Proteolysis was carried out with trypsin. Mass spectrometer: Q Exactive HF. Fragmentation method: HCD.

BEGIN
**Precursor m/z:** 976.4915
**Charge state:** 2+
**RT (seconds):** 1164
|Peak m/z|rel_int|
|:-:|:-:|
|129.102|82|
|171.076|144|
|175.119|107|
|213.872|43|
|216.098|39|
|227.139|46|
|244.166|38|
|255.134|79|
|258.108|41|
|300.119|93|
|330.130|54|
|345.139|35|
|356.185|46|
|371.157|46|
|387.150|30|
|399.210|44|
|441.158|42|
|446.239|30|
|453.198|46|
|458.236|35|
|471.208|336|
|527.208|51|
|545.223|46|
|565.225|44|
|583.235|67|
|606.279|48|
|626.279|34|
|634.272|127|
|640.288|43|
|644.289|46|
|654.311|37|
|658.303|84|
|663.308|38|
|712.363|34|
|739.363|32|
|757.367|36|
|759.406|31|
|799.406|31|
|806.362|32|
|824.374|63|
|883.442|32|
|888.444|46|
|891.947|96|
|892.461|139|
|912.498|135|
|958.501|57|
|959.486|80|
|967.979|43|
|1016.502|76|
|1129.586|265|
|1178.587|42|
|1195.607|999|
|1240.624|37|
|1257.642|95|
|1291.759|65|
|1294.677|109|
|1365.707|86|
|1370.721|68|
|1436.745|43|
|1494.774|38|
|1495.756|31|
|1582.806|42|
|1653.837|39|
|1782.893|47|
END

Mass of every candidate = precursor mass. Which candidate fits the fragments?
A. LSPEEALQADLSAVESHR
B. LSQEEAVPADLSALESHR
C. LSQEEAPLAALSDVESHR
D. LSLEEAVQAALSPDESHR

Result: B, LSQEEAVPADLSALESHR. Tally of matched b and y ions: 2 for A, 12 for B, 6 for C and 2 for D.

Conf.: firm
Fragment ions: 175.119 = y1, 330.130 = int EEA, 345.139 = int SQE, 387.150 = int QEE, 399.210 = y3, 640.288 = b6-H2O, 658.303 = b6, 712.363 = y6, 739.363 = b7-H2O, 757.367 = b7, 799.406 = y7, 912.498 = y8, 967.979 = parent-NH3^2, 1178.587 = y11-NH3, 1195.607 = y11, 1240.624 = b12, 1294.677 = y12, 1365.707 = y13, 1494.774 = y14